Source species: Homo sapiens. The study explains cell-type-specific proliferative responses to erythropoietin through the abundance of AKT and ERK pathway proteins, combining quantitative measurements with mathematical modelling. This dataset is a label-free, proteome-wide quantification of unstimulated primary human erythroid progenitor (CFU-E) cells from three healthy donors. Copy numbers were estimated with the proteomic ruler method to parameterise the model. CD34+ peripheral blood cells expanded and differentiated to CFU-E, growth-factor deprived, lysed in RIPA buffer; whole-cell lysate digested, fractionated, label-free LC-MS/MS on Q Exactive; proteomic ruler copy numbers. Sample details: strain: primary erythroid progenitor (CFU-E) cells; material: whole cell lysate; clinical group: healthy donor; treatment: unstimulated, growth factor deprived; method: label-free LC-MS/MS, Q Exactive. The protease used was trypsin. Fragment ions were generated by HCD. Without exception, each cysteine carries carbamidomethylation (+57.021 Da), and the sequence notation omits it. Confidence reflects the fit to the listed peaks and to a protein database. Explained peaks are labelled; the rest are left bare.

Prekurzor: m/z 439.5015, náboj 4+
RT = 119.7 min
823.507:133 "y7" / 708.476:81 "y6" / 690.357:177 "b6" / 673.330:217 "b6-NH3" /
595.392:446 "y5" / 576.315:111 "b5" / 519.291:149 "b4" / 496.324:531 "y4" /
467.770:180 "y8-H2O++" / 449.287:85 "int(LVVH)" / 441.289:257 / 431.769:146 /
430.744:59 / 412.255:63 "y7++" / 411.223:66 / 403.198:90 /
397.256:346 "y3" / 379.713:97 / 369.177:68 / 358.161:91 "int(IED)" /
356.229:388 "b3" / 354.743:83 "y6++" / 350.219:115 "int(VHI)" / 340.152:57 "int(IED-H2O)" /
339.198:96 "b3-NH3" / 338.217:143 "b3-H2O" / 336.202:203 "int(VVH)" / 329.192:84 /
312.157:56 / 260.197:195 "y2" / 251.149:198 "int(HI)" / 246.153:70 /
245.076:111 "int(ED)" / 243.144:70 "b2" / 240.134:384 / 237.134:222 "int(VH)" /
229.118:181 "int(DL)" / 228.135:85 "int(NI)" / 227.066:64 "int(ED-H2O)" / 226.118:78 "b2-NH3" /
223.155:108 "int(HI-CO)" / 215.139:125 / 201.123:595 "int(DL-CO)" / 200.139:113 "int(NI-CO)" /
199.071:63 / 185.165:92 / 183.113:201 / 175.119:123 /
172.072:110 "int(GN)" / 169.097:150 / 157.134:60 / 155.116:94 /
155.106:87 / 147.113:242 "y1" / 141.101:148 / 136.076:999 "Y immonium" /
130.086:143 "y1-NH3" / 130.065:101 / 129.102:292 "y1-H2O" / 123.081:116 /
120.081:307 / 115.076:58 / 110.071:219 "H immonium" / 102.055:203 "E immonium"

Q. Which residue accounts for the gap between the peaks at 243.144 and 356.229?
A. Subtraction gives 113.085, which matches the residue mass of leucine or isoleucine (L/I) (113.084).

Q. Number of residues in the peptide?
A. 15 residues long.

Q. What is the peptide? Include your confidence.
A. KNIYGNIEDLVVHIK
Chance of being right: 99%
Next best: -

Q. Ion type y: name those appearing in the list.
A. y1, y2, y3, y4, y5, y6 and y7.

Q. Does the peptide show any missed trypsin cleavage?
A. The count is 1, after K1.